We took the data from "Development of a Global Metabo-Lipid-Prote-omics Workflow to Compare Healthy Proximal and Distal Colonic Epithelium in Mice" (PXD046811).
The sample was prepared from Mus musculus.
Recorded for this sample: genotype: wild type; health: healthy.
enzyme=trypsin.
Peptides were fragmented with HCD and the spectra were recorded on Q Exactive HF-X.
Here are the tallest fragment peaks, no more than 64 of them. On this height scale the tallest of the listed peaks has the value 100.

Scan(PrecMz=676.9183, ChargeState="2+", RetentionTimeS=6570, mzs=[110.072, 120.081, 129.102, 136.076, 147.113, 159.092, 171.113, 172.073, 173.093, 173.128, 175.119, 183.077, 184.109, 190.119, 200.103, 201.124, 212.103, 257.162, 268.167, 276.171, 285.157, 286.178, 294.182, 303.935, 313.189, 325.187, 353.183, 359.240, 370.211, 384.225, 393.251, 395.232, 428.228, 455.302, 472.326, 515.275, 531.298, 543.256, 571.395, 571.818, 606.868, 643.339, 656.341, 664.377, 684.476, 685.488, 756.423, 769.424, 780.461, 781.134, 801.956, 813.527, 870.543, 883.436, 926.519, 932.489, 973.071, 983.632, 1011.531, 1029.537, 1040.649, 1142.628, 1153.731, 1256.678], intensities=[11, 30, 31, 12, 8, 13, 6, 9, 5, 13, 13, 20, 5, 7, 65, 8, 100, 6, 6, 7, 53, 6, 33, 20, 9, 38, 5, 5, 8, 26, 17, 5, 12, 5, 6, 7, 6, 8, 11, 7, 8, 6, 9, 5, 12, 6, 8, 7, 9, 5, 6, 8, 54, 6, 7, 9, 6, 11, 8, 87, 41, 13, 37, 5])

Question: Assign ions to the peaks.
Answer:
175.119: y_1
359.240: y_3
472.326: y_4
571.395: y_5
684.476: y_6
813.527: y_7
870.543: y_8
983.632: y_9
1040.649: y_10
1153.731: y_11
200.103: b_2
313.189: b_3
370.211: b_4
455.302: y_4-NH3
183.077: b_2-NH3
353.183: b_4-NH3

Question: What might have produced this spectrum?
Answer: {"AQLGLGEIVLAIR": "99%"}

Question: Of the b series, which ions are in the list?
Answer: b2, b3 and b4.

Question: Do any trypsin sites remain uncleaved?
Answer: Count: 0.